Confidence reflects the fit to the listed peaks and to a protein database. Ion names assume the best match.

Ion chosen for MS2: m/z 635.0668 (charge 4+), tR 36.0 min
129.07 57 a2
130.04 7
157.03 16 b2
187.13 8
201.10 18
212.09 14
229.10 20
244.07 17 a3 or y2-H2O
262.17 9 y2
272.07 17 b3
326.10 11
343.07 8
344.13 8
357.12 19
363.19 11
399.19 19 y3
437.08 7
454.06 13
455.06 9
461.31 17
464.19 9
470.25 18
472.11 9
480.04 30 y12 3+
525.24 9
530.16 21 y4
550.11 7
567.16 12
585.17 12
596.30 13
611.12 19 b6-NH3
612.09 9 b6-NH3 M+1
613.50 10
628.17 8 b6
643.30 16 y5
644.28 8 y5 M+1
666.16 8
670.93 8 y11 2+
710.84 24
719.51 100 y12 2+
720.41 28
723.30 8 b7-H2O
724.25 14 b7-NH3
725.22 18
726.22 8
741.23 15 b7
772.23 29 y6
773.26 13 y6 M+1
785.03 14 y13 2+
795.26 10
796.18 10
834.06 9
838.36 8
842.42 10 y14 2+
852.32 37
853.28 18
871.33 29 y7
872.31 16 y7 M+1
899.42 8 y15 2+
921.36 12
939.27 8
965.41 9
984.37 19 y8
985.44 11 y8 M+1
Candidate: GVDLDQLLDMPNNQLVELMHSR - almost certain, 99%
PTMs: none | Molecular formula: C107H177N31O36S2 | Calculated mass: 2536.2414 Da | Mass error: -1.3 ppm | Share of listed intensity explained: 53% | Bond coverage: 15 of 21 | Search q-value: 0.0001 | Measured neutral mass: 2536.238 Da

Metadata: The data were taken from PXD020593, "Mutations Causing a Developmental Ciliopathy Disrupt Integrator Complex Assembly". Species listed for the study: Drosophila melanogaster and Homo sapiens. Sample conditions: strain: S2. Proteins were cut into peptides with trypsin. Spectrometer: Orbitrap Fusion. Fragment masses are of low resolution, good to about 0.5 m/z.